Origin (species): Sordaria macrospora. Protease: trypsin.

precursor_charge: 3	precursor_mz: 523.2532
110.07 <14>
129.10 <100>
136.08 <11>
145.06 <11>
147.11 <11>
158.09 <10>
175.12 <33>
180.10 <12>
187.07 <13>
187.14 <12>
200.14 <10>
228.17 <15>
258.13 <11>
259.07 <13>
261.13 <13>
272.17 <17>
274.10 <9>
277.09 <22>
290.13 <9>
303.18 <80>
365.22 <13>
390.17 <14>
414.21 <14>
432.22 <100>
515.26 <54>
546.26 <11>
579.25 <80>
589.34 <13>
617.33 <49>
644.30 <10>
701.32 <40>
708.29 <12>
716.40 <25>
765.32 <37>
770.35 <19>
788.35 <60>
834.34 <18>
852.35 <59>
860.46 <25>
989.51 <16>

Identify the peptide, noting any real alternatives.
VKLM[Oxidation]EVSGEM[Oxidation]EGAR
Match confidence: 98%
Could also be: nothing close

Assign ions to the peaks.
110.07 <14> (?)
129.10 <100> (?)
136.08 <11> (?)
145.06 <11> (SG internal)
147.11 <11> (?)
158.09 <10> (y1-NH3)
175.12 <33> (y1)
180.10 <12> (?)
187.07 <13> (GE internal)
187.14 <12> (?)
200.14 <10> (?)
228.17 <15> (b2)
258.13 <11> (y5-CH4SO^2)
259.07 <13> (M[Oxidation]E-H2O internal)
261.13 <13> (LM[Oxidation] internal)
272.17 <17> (?)
274.10 <9> (SGE internal)
277.09 <22> (M[Oxidation]E internal)
290.13 <9> (y5^2)
303.18 <80> (y3)
365.22 <13> (?)
390.17 <14> (LM[Oxidation]E internal)
414.21 <14> (y4-H2O)
432.22 <100> (y4)
515.26 <54> (y5-CH4SO)
546.26 <11> (?)
579.25 <80> (y5)
589.34 <13> (a5)
617.33 <49> (b5)
644.30 <10> (y6-CH4SO)
701.32 <40> (y7-CH4SO)
708.29 <12> (y6)
716.40 <25> (b6)
765.32 <37> (y7)
770.35 <19> (?)
788.35 <60> (y8-CH4SO)
834.34 <18> (y8-H2O)
852.35 <59> (y8)
860.46 <25> (b8)
989.51 <16> (b9)